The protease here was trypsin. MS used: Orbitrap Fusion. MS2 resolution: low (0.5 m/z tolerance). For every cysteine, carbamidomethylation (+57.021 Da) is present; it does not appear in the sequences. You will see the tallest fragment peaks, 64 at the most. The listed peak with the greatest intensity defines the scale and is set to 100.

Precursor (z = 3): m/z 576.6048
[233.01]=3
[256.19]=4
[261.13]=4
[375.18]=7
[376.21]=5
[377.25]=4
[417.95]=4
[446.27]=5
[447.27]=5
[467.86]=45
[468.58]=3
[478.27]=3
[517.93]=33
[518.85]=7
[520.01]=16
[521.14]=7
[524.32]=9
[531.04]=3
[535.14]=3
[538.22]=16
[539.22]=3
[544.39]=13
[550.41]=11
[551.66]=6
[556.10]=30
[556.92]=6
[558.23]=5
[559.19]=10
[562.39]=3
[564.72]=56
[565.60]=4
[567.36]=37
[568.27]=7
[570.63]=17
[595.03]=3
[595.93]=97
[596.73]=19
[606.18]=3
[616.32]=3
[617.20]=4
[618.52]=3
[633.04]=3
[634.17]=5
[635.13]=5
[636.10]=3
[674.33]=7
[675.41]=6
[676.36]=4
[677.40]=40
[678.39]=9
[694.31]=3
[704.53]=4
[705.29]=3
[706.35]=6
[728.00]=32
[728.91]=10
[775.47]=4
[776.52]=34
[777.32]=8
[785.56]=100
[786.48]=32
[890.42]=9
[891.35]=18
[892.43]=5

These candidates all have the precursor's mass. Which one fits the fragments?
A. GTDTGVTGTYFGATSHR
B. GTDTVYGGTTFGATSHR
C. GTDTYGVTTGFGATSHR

GTDTYGVTTGFGATSHR, labeled C. Matched ions (b and y): 8 for A, 8 for B and 12 for C.

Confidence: very high
Labelled peaks:
785.56  y15 2+
595.93  y12 2+
677.40  y13 2+
567.36  y11 2+
517.93  y10 2+
728.00  y14 2+
538.22  b5
524.32  y15 3+
375.18  b4
775.47  y7
539.22  b5 13C
694.31  b7